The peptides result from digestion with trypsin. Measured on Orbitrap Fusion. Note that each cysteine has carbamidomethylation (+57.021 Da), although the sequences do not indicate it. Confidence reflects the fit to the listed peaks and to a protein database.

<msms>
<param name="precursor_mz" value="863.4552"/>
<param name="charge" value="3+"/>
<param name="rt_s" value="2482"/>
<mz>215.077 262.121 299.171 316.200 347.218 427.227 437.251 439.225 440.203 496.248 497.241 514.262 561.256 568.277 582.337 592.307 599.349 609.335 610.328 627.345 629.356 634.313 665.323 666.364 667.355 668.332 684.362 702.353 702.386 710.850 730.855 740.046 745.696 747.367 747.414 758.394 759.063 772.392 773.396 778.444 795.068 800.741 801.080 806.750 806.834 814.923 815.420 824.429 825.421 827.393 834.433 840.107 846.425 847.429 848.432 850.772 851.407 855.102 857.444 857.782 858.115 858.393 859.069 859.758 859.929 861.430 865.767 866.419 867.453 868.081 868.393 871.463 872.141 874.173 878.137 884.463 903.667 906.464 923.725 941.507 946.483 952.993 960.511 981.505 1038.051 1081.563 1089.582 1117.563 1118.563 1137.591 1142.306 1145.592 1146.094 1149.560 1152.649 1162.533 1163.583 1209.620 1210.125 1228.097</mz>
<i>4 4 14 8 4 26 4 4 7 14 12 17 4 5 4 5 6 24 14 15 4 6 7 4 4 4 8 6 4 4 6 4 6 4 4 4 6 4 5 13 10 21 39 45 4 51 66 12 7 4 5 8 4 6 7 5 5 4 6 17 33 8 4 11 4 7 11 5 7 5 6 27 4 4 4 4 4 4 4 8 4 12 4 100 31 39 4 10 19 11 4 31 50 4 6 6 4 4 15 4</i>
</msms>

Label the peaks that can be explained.
y16++ at 981.505 | b15-H2O++ at 815.420 | y13++ at 814.923 | y19++ 13C at 1146.094 | y20+++ at 806.750 | y18++ at 1081.563 | parent-NH3+++ 13C at 858.115 | y17++ at 1038.051 | y19++ at 1145.592 | y14++ at 871.463 | b4 at 427.227 | b6-H2O at 609.335 | b5 at 514.262 | parent-NH3+++ at 857.782 | b6 at 627.345 | b3 at 299.171 | b5-H2O at 496.248 | y6 at 778.444 | b15++ at 824.429 | y15++ at 952.993 | b7 at 684.362 | y7 at 941.507 | a6 at 599.349 | b8 at 847.429 | parent-H2O+++ at 857.444 | b7-H2O at 666.364 | b13-NH3++ at 710.850 | y20++ at 1209.620 | b9 at 960.511 | y3 at 437.251 | b20-NH3++ at 1149.560

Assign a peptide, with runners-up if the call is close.
AVQQSIGYLPEHNPLYLDLYVR 0.99